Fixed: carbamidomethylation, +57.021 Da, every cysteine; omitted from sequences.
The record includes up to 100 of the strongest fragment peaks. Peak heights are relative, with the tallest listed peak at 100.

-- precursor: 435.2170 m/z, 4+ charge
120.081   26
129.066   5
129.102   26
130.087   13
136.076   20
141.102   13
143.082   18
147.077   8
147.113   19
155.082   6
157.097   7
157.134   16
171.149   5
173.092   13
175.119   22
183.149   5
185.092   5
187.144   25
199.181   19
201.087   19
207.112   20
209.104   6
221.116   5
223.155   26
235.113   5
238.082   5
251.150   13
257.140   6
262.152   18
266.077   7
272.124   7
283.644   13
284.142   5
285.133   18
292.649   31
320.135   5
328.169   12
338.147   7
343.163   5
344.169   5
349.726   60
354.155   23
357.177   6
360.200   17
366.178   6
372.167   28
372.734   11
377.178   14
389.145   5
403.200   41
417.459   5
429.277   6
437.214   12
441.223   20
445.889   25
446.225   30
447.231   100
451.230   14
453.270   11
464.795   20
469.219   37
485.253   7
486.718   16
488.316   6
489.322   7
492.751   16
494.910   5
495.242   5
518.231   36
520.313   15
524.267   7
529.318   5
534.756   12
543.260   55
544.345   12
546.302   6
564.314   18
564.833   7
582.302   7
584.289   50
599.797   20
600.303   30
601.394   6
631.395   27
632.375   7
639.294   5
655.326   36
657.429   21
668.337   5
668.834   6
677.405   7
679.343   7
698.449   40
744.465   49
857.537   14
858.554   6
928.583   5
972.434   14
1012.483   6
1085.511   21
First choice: APSFHIIN(-17.03)GYAHSNAR, 70%
Annotated peaks: y4 447.23, y10^2+ 543.26, y5 584.29, b4 403.20, int. PSFH 469.22, y6 655.33, y5^2+ 292.65, y12^3+ iso1 446.23, int. SFH 372.17, imm. F 120.08, y12^3+ 445.89, int. SFH-18 354.16, y1 175.12, y10 1085.51, imm. Y 136.08, y11^2+ 599.80, y3 360.20, y9^2+ 486.72, y9 972.43, a2 141.10, y5-18^2+ 283.64, y6^2+ 328.17, int. PSFHI 582.30, int. SFHI 485.25, y12^2+ iso1 668.83, y12^2+ 668.34, int. N(-17.03)GYA 389.15, y13^3+ iso1 495.24, y15^4+ 417.46, y13^3+ 494.91

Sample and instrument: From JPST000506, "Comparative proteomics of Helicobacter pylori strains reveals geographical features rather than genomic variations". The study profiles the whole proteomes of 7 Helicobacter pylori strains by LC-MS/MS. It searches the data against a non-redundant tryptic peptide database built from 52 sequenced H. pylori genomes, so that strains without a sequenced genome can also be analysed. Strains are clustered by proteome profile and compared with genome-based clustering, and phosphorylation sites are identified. Recorded for this sample: organism: Helicobacter pylori. The protein sample was treated with trypsin for digestion.